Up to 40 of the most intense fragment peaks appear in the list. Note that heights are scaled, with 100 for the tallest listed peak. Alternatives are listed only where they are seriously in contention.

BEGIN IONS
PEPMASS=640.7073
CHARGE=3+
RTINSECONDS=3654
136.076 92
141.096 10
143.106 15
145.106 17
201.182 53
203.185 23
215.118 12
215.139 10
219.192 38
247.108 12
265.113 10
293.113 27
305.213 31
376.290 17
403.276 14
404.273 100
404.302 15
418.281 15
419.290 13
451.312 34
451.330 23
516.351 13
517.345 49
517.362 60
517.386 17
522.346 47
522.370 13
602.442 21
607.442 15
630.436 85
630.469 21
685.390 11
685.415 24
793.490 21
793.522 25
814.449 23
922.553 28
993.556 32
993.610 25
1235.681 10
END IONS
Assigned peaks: y1+ = 451.31; y2+ = 522.35; y3+ = 685.42; y4+ = 814.45; b1+ = 404.27; b2+ = 517.36; b3+ = 630.44; b4+ = 793.52; b5+ = 922.55; b6+ = 993.61; a1+ = 376.29; a3+ = 602.44; imm(Y) = 136.08; tag ion = 305.21
Possible identities:
1) [iTRAQ8plex]-VLLYEALEYAK[iTRAQ8plex] | 99%
Modifications: an iTRAQ 8-plex tag on the N-terminus and an iTRAQ 8-plex tag on K11; Chemical formula: C77[13C]14H146N18[15N]2O24; Theoretical neutral mass: 1919.1229 Da; Precursor error: -11.9 ppm; Share of listed intensity explained: 55%; Bonds covered: 10 of 10; Protein: Regulator of microtubule dynamics protein 1 (Rmdn1, Q4G069); Taxon: Rattus norvegicus; Precursor neutral mass: 1919.100 Da

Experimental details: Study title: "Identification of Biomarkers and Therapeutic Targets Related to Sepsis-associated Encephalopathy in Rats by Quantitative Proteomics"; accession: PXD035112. The biological source of the sample is Rattus norvegicus. Whole brains (3 pooled per tube) lysed in SDS buffer, reduced, alkylated, trypsin digested, iTRAQ 8-plex labelled, high-pH reversed-phase fractionated into 12 fractions, nano-LC C18 with data-dependent acquisition on a TripleTOF 5600. Experimental condition: strain: Sprague-Dawley; material: whole brain tissue; time: 24 h after surgery; mixed groups: cecal ligation and puncture sepsis and sham surgery. The protein sample was treated with trypsin for digestion. Spectrometer: TripleTOF 5600.